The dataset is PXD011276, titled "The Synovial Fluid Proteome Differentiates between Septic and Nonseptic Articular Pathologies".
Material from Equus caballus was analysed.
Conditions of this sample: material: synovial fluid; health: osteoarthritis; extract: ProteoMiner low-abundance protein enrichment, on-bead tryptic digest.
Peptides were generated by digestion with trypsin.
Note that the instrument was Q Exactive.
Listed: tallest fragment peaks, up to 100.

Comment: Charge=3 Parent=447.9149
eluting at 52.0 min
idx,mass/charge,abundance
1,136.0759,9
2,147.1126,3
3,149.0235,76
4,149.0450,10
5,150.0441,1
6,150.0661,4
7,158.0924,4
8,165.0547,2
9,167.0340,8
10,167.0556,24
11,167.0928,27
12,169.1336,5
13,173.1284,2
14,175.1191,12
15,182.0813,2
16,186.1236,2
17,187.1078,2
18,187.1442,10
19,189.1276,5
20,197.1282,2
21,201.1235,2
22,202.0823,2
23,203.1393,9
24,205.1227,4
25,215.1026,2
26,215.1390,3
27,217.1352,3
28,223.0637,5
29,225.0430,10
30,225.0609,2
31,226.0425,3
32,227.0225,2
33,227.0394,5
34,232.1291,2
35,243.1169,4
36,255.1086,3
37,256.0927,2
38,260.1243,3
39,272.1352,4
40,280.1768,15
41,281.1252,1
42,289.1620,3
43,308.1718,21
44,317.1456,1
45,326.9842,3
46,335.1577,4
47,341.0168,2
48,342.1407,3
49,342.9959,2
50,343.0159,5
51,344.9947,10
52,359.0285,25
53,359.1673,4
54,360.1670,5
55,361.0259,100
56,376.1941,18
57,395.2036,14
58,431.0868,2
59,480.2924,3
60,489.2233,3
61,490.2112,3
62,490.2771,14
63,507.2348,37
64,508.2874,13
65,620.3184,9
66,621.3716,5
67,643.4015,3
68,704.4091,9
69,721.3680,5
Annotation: 158.0924 y1-NH3; 167.0928 a1; 175.1191 y1; 272.1352 y2-NH3; 280.1768 a2; 289.1620 y2; 308.1718 b2; 359.1673 y3-NH3; 376.1941 y3; 395.2036 b3; 480.2924 a4; 489.2233 y4-H2O; 490.2112 y4-NH3; 490.2771 b4-H2O; 507.2348 y4; 508.2874 b4; 620.3184 y5; 621.3716 b5; 704.4091 b6-H2O; 721.3680 y6
Candidate: (cam)-HLSLLTIMSNR
Est. probability: 0.60
Other possibilities: H(cam)LSLLTIMSNR 0.15
Neutral mass: 1340.723 Da